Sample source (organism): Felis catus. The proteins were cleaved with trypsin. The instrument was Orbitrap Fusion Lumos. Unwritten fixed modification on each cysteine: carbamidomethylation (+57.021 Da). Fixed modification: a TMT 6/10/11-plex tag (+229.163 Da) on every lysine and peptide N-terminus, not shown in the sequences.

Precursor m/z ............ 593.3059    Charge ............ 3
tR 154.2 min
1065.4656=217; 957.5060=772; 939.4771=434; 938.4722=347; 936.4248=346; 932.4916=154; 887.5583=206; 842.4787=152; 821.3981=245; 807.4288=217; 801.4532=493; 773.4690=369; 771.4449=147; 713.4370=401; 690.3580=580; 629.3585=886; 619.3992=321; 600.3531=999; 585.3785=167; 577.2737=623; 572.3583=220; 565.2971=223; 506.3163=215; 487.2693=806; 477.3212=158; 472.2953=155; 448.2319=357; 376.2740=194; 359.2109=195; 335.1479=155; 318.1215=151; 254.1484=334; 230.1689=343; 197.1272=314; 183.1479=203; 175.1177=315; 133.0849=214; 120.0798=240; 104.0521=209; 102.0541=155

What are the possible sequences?
* EQLLEDMLELCR	0.99

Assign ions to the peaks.
102.0541 imm. E; 104.0521 imm. M; 175.1177 y1; 230.1689 cleaved tag; 318.1215 y2-NH3; 335.1479 y2; 359.2109 b1; 448.2319 y3; 487.2693 b2; 572.3583 a3; 577.2737 y4; 600.3531 b3; 690.3580 y5; 713.4370 b4; 821.3981 y6; 842.4787 b5; 936.4248 y7; 957.5060 b6; 1065.4656 y8

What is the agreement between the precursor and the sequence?
The computed m/z is 593.3057; the error is therefore +0.3 ppm.

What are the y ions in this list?
y1, y2, y3, y4, y5, y6, y7 and y8.

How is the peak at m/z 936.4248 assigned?
m/z 936.4248 is due to y7, that is, the last 7 residues (DMLELCR), charge 1+.

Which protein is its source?
Protein FAM151A (FAM151A, A0ABI7YS76), residues 495 to 506.